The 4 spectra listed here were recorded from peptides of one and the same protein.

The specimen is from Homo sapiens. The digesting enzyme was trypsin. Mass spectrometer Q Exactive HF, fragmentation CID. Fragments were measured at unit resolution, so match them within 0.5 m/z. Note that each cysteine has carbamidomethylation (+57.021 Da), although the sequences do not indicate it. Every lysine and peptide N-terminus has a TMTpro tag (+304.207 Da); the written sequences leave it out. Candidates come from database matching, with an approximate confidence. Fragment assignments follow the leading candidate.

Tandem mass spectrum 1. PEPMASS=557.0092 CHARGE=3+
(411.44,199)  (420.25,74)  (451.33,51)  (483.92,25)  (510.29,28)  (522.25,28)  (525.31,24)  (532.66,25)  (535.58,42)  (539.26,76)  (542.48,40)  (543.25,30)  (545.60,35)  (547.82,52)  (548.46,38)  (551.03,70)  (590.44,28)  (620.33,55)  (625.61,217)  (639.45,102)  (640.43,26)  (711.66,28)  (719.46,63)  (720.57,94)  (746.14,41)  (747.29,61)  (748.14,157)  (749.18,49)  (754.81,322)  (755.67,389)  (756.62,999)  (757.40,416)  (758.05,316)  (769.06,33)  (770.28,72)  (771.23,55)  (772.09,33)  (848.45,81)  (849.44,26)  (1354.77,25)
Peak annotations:
| m/z | ion |
|---|---|
| 720.57 | y3 +LKR |
| 411.44 | y4++ +T |
| 525.31 | y6++ +VE |
| 625.61 | y8++ +SI |
| 420.25 | b1 +D |
| 620.33 | b3 +SI |
| 719.46 | b4 +V |
| 848.45 | b5 +E |
| 748.14 | b8++ +TLK |
| 590.44 | y2-NH3 |
| 551.03 | parent-H2O+++ |
| 849.44 | b5 M+1 |
Leading candidate: DSIVETLKR
Confidence in the match: confident, 99%

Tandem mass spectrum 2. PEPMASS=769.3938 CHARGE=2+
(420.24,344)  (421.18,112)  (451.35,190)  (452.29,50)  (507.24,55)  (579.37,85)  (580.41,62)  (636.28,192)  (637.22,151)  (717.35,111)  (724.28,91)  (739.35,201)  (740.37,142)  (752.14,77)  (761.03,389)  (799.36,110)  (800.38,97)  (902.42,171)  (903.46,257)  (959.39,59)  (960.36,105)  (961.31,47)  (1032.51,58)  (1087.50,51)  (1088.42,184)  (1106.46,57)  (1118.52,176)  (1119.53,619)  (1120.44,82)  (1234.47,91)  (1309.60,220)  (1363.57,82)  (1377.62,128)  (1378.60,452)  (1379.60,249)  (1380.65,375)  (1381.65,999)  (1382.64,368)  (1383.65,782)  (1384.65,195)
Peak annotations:
| m/z | ion |
|---|---|
| 451.35 | y1 +K |
| 579.37 | y2 +Q |
| 739.35 | y3 +C |
| 902.42 | y4 +Y |
| 1118.52 | y6 +SE |
| 420.24 | b1 +D |
| 507.24 | b2 +S |
| 636.28 | b3 +E |
| 799.36 | b4 +Y |
| 959.39 | b5 +C |
| 1087.50 | b6 +Q |
| 421.18 | b1 M+1 |
| 452.29 | y1 M+1 |
Leading candidate: DSEYCQK
Confidence in the match: confident, 99%

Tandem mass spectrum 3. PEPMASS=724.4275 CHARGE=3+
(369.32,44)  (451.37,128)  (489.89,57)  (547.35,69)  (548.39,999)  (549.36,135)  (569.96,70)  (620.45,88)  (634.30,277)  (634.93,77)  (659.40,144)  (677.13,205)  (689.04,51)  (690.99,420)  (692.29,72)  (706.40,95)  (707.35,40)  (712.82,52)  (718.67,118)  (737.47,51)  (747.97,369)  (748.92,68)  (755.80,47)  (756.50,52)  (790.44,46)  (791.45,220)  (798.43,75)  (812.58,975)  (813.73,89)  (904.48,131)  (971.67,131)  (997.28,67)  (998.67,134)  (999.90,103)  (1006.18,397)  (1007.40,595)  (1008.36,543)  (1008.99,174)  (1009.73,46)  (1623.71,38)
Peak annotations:
| m/z | ion |
|---|---|
| 451.37 | y1 +K |
| 548.39 | y2 +P |
| 677.13 | y3 +E |
| 791.45 | y4 +N |
| 904.48 | y5 +L |
| 737.47 | b1 +K |
| 369.32 | b1++ |
| 489.89 | b4++ +IGA |
| 569.96 | b5++ +C |
| 634.30 | b6++ +E |
| 690.99 | b7++ +L |
| 747.97 | b8++ +N |
| 1623.71 | b9 +E |
| 812.58 | b9++ |
| 659.40 | y3-H2O |
| 718.67 | parent-H2O+++ |
| 549.36 | y2 M+1 |
Leading candidate: KIGACELNEPK
Confidence in the match: confident, 99%

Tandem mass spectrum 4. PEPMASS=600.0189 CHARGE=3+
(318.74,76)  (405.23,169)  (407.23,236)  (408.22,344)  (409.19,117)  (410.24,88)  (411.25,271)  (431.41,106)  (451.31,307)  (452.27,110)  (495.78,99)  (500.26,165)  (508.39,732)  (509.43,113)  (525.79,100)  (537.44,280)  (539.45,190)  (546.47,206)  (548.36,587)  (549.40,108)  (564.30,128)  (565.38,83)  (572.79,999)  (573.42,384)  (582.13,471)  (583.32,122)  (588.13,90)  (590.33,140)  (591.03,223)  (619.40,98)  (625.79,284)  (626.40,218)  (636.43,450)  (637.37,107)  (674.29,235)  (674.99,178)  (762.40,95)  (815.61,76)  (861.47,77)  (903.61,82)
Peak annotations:
| m/z | ion |
|---|---|
| 451.31 | y1 +K |
| 508.39 | y2 +G |
| 636.43 | y3 +Q |
| 318.74 | y3++ |
| 405.23 | y5++ +TA |
| 762.40 | b4 |
| 861.47 | b5 +V |
| 431.41 | b5++ |
| 495.78 | b6++ +E |
| 546.47 | b7++ +T |
| 582.13 | b8++ +A |
| 674.29 | b10++ +QG |
| 619.40 | y3-NH3 |
| 537.44 | b7-H2O++ |
| 572.79 | b8-H2O++ |
| 452.27 | y1 M+1 |
| 509.43 | y2 M+1 |
| 637.37 | y3 M+1 |
Leading candidate: LACIVETAQGK
Confidence in the match: confident, 98%

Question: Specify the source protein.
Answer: ATP-dependent RNA helicase DHX29 (DHX29, Q7Z478).

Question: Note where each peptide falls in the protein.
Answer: DSIVETLKR (579-587), DSEYCQK (780-786), KIGACELNEPK (1055-1065), LACIVETAQGK (1243-1253).

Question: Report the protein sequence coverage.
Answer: 38 of 1369 residues; coverage 3%.